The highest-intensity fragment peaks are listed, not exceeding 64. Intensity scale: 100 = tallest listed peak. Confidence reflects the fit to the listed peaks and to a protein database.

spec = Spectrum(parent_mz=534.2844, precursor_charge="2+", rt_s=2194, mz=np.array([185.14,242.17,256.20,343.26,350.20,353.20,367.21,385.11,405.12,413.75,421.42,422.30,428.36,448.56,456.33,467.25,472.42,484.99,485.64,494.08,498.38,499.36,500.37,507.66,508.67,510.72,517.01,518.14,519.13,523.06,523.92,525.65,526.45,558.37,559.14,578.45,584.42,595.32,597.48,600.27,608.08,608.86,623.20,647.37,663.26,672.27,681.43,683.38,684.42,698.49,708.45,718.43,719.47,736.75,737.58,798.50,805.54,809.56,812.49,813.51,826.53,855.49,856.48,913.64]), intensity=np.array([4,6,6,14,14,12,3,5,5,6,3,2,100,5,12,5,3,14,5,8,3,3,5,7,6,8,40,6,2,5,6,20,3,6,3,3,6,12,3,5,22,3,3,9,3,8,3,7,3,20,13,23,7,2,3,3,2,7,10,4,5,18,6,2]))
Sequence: VIHAFDETK[+8.0142]
Confidence: high
PTMs: a heavy SILAC label on K9 | Chemical formula: C42[13C]6H74N10[15N]2O15 | Matched intensity: 45% | Bonds covered: 8 of 8 | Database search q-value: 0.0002 | Precursor neutral mass: 1066.554 Da | Residues the ladder does not order: none
Identified fragments:
m/z 428.36: y7(2+)
m/z 718.43: y6
m/z 525.65: prec-H2O(2+)
m/z 855.49: y7
m/z 484.99: y8(2+)
m/z 350.20: b3
m/z 812.49: b7
m/z 647.37: y5
m/z 719.47: y6+i
m/z 683.38: b6
m/z 856.48: y7+i
m/z 256.20: y2
m/z 500.37: y4
m/z 813.51: b7+i
m/z 185.14: a2
m/z 421.42: b4
m/z 684.42: b6+i
m/z 913.64: b8

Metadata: This sample is of Staphylococcus aureus subsp. aureus str. Newman origin. Proteins were cut into peptides with trypsin. Fragmentation | CID. Low-resolution MS/MS; allow 0.5 m/z on fragment masses.